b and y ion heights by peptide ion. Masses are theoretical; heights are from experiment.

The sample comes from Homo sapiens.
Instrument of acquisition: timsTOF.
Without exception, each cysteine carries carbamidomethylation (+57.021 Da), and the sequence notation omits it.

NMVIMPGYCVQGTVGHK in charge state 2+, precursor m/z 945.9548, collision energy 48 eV
(1433.666, 33) [y13]
(1302.626, 45) [y12]
(985.488, 42) [y9]
(726.389, 9) [y7]
(598.331, 21) [y6]
(589.284, 89) [b5]
(458.243, 51) [b4]
(440.262, 12) [y4]
(345.159, 79) [b3]
(341.193, 89) [y3]
(246.091, 100) [b2]

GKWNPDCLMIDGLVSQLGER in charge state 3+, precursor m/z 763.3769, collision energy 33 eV
(1387.613, 25) [b12]
(1215.565, 49) [b10]
(1186.643, 17) [y11]
(1102.481, 36) [b9]
(1073.559, 40) [y10]
(971.440, 48) [b8]
(958.532, 46) [y9]
(901.510, 52) [y8]
(858.356, 29) [b7]
(788.426, 100) [y7]
(694.310, 72) [b12^2]
(689.358, 100) [y6]
(665.800, 75) [b11^2]
(608.286, 61) [b10^2]
(602.326, 48) [y5]
(593.825, 78) [y11^2]
(583.299, 47) [b5]
(551.744, 52) [b9^2]
(486.246, 42) [b4]
(474.267, 98) [y4]
(429.682, 64) [b7^2]
(372.203, 21) [b3]

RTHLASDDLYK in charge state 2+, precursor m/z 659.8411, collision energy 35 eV
(1172.569, 49) [b10]
(1009.506, 55) [b9]
(924.467, 37) [y8]
(896.422, 61) [b8]
(811.383, 47) [y7]
(781.395, 26) [b7]
(740.346, 51) [y6]
(666.368, 35) [b6]
(653.314, 43) [y5]
(579.336, 48) [b5]
(538.287, 86) [y4]
(508.299, 56) [b4]
(423.260, 53) [y3]
(395.215, 88) [b3]
(310.176, 100) [y2]

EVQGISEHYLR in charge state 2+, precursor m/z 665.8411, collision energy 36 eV
(1102.564, 39) [y9]
(974.505, 40) [y8]
(917.484, 100) [y7]
(880.416, 6) [b8]
(804.400, 82) [y6]
(717.368, 75) [y5]
(588.325, 46) [y4]
(527.282, 54) [b5]
(451.266, 47) [y3]
(414.198, 86) [b4]
(357.177, 26) [b3]
(288.203, 75) [y2]

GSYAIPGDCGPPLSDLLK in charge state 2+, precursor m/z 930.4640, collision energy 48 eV
(1368.683, 56) [y13]
(1271.630, 45) [y12]
(882.529, 31) [y8]
(589.298, 19) [b6]
(575.340, 61) [y5]
(492.245, 100) [b5]
(379.161, 54) [b4]
(308.124, 53) [b3]

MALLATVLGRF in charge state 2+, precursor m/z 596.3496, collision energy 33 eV
(1060.651, 100) [y10]
(989.614, 28) [y9]
(876.530, 25) [y8]
(763.446, 40) [y7]
(692.409, 27) [y6]
(601.338, 23) [b6]
(591.361, 18) [y5]
(500.290, 41) [b5]
(492.293, 52) [y4]
(379.209, 31) [y3]
(316.169, 78) [b3]

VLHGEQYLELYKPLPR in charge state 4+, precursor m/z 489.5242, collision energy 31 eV
(1128.678, 11) [y9]
(1069.531, 21) [b9]
(1015.594, 14) [y8]
(940.489, 8) [b8]
(886.551, 36) [y7]
(827.405, 16) [b7]
(773.467, 64) [y6]
(664.341, 54) [b6]
(646.374, 26) [y10^2]
(610.404, 50) [y5]
(564.842, 12) [y9^2]
(536.283, 41) [b5]
(535.269, 12) [b9^2]
(508.300, 33) [y8^2]
(482.309, 100) [y4]
(443.779, 25) [y7^2]
(407.240, 15) [b4]
(387.237, 16) [y6^2]
(385.256, 50) [y3]
(350.219, 23) [b3]
(272.172, 27) [y2]

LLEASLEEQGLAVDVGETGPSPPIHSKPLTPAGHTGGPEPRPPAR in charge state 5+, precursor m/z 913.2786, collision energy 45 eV
(1469.768, 9) [y29^2]
(1254.658, 71) [b12]
(1080.575, 60) [y21^2]
(1033.554, 16) [y10]
(904.482, 48) [y18^2]
(885.456, 16) [b8]
(799.413, 55) [y16^2]
(756.414, 100) [b7]
(693.415, 37) [y6]
(627.371, 28) [b6]
(514.287, 76) [b5]
(440.262, 43) [y4]
(427.255, 50) [b4]

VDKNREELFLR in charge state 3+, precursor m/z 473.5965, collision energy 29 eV
(871.427, 22) [b7]
(806.441, 16) [y6]
(677.398, 23) [y5]
(660.357, 69) [y10^2]
(602.844, 100) [y9^2]
(548.355, 30) [y4]
(538.796, 48) [y8^2]
(435.271, 23) [y3]
(288.203, 11) [y2]

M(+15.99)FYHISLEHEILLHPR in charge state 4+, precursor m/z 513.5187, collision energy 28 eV
(908.433, 61) [b7]
(878.978, 68) [y14^2]
(877.525, 68) [y7]
(797.447, 70) [y13^2]
(795.349, 10) [b6]
(765.376, 100) [b12^2]
(748.483, 83) [y6]
(728.917, 60) [y12^2]
(708.317, 12) [b5]
(672.375, 80) [y11^2]
(652.292, 50) [b10^2]
(635.399, 26) [y5]
(628.859, 56) [y10^2]
(595.233, 76) [b4]
(572.317, 86) [y9^2]
(522.315, 69) [y4]
(507.796, 62) [y8^2]
(409.231, 30) [y3]
(272.172, 93) [y2]

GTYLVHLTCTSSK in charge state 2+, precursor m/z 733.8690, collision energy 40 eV
(1308.662, 36) [y11]
(1146.561, 6) [b10]
(1145.598, 20) [y10]
(1032.514, 42) [y9]
(933.446, 49) [y8]
(796.387, 100) [y7]
(784.435, 40) [b7]
(683.303, 57) [y6]
(671.351, 28) [b6]
(582.255, 52) [y5]
(534.292, 23) [b5]
(435.224, 42) [b4]
(422.225, 54) [y4]
(322.140, 51) [b3]
(234.145, 11) [y2]

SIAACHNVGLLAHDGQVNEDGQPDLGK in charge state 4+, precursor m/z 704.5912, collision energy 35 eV
(1356.639, 42) [y13]
(1088.535, 41) [y21^2]
(1072.491, 6) [y10]
(1051.490, 14) [b20^2]
(1023.504, 21) [b10]
(981.979, 36) [y19^2]
(958.448, 45) [y9]
(953.469, 71) [y18^2]
(910.420, 39) [b9]
(896.927, 41) [y17^2]
(872.433, 61) [b17^2]
(840.385, 74) [y16^2]
(829.405, 32) [y8]
(822.899, 92) [b16^2]
(758.870, 55) [b15^2]
(754.330, 36) [b7]
(730.359, 35) [b14^2]
(714.378, 15) [y7]
(657.357, 46) [y6]
(568.798, 52) [b11^2]
(536.749, 50) [y10^2]
(529.298, 100) [y5]
(512.256, 23) [b10^2]
(432.245, 43) [y4]
(317.218, 54) [y3]
(265.153, 50) [y5^2]
(204.134, 70) [y2]
(201.123, 47) [b2]

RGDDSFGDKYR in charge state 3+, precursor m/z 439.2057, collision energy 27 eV
(1159.501, 9) [y10]
(872.426, 12) [y7]
(850.333, 14) [b8]
(785.394, 9) [y6]
(735.306, 28) [b7]
(678.284, 17) [b6]
(638.326, 100) [y5]
(581.304, 23) [y4]
(531.216, 66) [b5]
(466.277, 52) [y3]
(444.184, 49) [b4]
(436.717, 15) [y7^2]
(393.201, 14) [y6^2]
(338.182, 15) [y2]
(329.157, 11) [b3]
(319.666, 35) [y5^2]

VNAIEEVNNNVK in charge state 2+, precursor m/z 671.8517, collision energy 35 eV
(1129.585, 100) [y10]
(1058.548, 33) [y9]
(945.464, 68) [y8]
(816.421, 62) [y7]
(687.378, 61) [y6]
(656.325, 94) [b6]
(588.310, 64) [y5]
(474.267, 71) [y4]
(398.240, 97) [b4]
(285.156, 83) [b3]